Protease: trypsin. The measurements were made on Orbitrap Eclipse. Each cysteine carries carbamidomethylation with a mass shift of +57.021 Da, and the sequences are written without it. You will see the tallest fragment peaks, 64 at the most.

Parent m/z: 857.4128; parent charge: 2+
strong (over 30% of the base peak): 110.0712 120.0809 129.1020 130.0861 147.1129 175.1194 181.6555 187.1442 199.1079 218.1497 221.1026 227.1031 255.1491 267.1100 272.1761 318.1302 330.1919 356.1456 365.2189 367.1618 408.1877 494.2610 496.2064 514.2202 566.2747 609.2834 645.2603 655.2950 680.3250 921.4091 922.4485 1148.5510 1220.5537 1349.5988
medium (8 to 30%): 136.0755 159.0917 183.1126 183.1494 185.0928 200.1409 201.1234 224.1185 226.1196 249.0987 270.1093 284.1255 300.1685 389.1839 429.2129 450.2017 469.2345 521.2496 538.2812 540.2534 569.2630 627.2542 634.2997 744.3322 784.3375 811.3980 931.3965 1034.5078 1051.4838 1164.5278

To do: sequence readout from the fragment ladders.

Precursor: m/z 857.4128; charge: 2+; neutral mass: 1712.811 Da.

Stepping through the y ions from the C-terminus, beginning from water plus a proton (19.018):
y1 147.1129: +128.0951 = K
y2 218.1497: +71.0368 = A
y3 365.2189: +147.0692 = F
y4 494.2610: +129.0421 = E
y5 609.2834: +115.0224 = D
y6 680.3250: +71.0416 = A
y8 922.4485: +242.1235 = perhaps E + L/I, or K + N (order unknown)
y9 1051.4838: +129.0353 = E
y10 1148.5510: +97.0672 = P
Taking the last y ion from MH+ leaves 565.27 = residues left unassigned

With a proton (1.007) as the starting point, the b ladder from the N-terminus reads:
b2 300.1685: +299.1612 = perhaps L/I + W (order unknown)
b3 429.2129: +129.0444 = E
b4 566.2747: +137.0618 = H
b(n) 921.4091: +355.1344 = residues left unassigned
b(n) 1034.5078: +113.0987 = L/I
b(n) 1220.5537: +186.0459 = perhaps A + D, or E + G (order unknown)
b(n) 1349.5988: +129.0451 = E
Interval from the last b ion to the full peptide (MH+ less H2O): 346.21 = residues left unassigned

From b 921.4091, y 922.4485 and the neutral mass: 129.03 = E

The steps fix [299.1612]EHPEELADEFAK, where a mass stands for residues that they leave open. Each L may be isoleucine.

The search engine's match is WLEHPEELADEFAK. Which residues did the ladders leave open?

- WL: calculated 299.163, observed 299.1612
Its calculated mass is 1712.805 Da, and the precursor gives 1712.811.

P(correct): 99%
Ion assignments: 110.0712 -> imm(H); 120.0809 -> imm(F); 129.1020 -> y1-H2O; 130.0861 -> y1-NH3; 147.1129 -> y1; 159.0917 -> imm(W); 199.1079 -> PE-CO internal; 200.1409 -> y2-H2O; 201.1234 -> y2-NH3; 218.1497 -> y2; 227.1031 -> PE internal; 249.0987 -> EH-H2O internal; 267.1100 -> EH internal; 272.1761 -> a2; 300.1685 -> b2; 356.1456 -> PEE internal; 365.2189 -> y3; 429.2129 -> b3; 494.2610 -> y4; 566.2747 -> b4; 609.2834 -> y5; 634.2997 -> y11-H2O^2; 655.2950 -> PEELAD internal; 680.3250 -> y6; 921.4091 -> b7; 922.4485 -> y8; 1034.5078 -> b8; 1051.4838 -> y9; 1148.5510 -> y10; 1220.5537 -> b10; 1349.5988 -> b11